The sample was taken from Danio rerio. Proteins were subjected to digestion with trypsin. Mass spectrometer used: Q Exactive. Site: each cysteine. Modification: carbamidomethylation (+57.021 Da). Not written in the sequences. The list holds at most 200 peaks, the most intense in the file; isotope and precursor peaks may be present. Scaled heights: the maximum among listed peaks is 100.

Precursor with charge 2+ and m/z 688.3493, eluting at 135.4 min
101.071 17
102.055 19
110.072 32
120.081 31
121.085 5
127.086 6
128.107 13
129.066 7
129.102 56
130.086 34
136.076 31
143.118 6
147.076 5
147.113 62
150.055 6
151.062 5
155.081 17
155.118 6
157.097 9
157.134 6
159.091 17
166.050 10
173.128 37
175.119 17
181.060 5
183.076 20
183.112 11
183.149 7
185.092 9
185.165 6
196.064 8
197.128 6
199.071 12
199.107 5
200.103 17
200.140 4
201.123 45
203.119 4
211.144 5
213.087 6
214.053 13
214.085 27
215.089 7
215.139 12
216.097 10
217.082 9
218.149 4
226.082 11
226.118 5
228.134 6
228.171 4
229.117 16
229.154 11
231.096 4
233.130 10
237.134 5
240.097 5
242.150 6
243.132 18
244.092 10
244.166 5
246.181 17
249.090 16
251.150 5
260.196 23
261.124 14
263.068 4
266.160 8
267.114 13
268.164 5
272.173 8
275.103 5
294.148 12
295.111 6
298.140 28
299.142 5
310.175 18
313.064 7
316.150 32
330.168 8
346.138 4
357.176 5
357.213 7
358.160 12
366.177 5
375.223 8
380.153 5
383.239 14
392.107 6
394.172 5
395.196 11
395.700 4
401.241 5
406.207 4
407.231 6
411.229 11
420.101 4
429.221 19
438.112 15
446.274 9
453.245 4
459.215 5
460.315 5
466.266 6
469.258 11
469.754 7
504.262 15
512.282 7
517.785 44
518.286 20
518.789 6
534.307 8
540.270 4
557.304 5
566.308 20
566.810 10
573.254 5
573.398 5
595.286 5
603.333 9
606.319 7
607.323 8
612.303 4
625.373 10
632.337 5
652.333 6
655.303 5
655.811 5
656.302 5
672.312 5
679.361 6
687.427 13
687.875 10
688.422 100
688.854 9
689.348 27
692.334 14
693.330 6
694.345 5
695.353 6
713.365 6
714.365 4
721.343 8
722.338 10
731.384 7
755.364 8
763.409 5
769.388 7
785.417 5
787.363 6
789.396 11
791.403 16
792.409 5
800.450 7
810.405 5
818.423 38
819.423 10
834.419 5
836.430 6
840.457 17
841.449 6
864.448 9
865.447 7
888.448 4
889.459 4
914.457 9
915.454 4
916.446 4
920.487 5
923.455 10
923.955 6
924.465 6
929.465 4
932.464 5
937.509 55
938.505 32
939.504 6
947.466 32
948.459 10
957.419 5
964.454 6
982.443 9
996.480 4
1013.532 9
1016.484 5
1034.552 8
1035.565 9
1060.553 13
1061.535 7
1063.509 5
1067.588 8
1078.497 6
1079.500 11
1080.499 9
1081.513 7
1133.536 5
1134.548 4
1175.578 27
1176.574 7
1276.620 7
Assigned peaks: y1 +K 147.113; y2 +V 246.181; y3 +E 375.223; y4 +E 504.262; y5 +V 603.333; y7 +SQ 818.423; y8 +E 947.466; y9 +L 1060.553; y10 +D 1175.578; y11 +T 1276.620; b2 +VT 201.123; b3 +D 316.150; y1-H2O 129.102; y1-NH3 130.086; y2-H2O 228.171; y2-NH3 229.154; y3-H2O 357.213; b2-H2O 183.112; b3-H2O 298.140; b5-H2O 540.270; a2 173.128; internal TDL 330.168; internal QVE 357.176; internal DLE 358.160; Q immonium 101.071; E immonium 102.055; b3-H2O iso1 299.142; y7 iso1 819.423; y10 iso1 1176.574
Rank 1: VTDLESQVEEVK
Confidence in the match: almost certain, 99%
Formula: C58H98N14O24 | Monoisotopic mass: 1374.6878 Da | Explained intensity: 26% | Cleavages seen: 10 of 11 | Protein: Neurabin-2 (ppp1r9bb, A0ACD6B7D6) | Residues: 785-796 | Precursor neutral mass: 1374.684 Da | Order taken from the database: S6-Q7
Looks chimeric with: AQQNNVEHKVETFAGVYK (3+), giving b2 200.103; y2 310.175; y4 466.266; y7 785.417; y8 914.457; y9 1013.532